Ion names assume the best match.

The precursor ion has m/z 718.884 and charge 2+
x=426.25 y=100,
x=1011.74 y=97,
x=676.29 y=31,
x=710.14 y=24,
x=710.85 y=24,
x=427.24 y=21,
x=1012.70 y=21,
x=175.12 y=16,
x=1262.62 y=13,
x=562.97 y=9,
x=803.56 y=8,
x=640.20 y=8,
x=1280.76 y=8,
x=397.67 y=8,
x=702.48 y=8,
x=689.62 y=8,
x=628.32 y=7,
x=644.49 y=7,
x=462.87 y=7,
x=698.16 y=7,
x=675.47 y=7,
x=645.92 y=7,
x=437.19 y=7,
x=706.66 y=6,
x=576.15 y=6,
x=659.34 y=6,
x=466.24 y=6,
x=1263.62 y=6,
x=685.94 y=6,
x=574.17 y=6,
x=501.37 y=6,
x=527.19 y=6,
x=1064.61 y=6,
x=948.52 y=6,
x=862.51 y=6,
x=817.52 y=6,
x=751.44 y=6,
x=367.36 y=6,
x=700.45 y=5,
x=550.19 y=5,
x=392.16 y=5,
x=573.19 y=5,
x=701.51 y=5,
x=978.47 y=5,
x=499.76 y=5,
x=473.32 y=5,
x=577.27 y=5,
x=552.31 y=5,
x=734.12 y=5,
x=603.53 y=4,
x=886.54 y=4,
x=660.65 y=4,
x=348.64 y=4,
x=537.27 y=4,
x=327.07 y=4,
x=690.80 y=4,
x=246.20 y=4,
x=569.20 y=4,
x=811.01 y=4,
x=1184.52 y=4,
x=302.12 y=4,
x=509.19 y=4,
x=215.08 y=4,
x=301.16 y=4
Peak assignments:
175.12,y_1
426.25,b_4
427.24,b_4 isotope
710.14,precursor-H2O^2
710.85,precursor-NH3^2
817.52,b_8-H2O
948.52,b_9
1011.74,y_10
1012.70,y_10 isotope
1262.62,b_13
1280.76,y_13
Rank 1: RPGDPAQIIAGADR
P(correct): 90%
Calculated monoisotopic mass: 1435.7532 Da
Bonds covered: 4 of 13
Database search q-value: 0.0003
Measured neutral mass: 1435.753 Da
Residues whose order the peaks leave open: P2-D4, P5-I9, A10-D13

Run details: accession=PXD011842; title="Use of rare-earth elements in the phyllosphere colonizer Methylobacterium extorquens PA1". Derived from Methylorubrum extorquens PA1. Experimental condition: strain: PA1; material: bacterial cells. The enzyme used for digestion was trypsin. Spectra from Orbitrap Fusion, fragmentation method HCD. The fragment scans are low resolution (about ±0.5 m/z).